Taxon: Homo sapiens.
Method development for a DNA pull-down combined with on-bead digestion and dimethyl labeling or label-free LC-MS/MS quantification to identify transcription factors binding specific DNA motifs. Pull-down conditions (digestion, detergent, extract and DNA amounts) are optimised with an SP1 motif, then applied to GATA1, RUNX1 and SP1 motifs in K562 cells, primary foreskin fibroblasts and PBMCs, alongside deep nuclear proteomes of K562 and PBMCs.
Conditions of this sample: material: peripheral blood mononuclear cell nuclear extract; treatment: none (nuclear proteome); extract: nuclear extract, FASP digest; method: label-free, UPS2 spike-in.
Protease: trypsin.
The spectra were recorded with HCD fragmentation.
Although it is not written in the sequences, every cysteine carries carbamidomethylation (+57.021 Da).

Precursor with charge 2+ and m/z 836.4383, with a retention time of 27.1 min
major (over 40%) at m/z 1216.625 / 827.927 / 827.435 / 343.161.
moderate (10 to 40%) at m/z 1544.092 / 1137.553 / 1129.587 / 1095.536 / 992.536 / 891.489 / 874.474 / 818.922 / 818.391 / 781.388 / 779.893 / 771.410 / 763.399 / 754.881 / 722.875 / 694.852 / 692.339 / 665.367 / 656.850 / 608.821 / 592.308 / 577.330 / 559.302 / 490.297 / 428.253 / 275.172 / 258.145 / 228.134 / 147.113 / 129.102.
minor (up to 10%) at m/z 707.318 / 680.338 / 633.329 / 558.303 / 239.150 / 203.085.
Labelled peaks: 827.93 [precursor-NH3^2] | 343.16 [b3] | 1216.63 [y11] | 827.44 [precursor-H2O^2] | 992.54 [y9] | 763.40 [b14^2] | 129.10 [y1-H2O] | 258.15 [y2-NH3] | 608.82 [y11^2] | 722.88 [y13^2] | 1129.59 [y10] | 577.33 [y5] | 275.17 [y2] | 665.37 [y12^2] | 874.47 [y8-NH3] | 490.30 [y4] | 779.89 [y14^2] | 781.39 [b7] | 754.88 [b14-NH3^2] | 1095.54 [b10] | 891.49 [y8] | 656.85 [y12-NH3^2] | 147.11 [y1] | 228.13 [b2] | 680.34 [b6]
Proposed sequence: INDISHTQSVSSKQK (0.99)
Calculated mass: 1670.8588 Da
Intensity explained: 80%
Bond coverage: 11 of 14
Measured neutral mass: 1670.862 Da
Residues whose order the peaks leave open: Q8-V10, S12-K13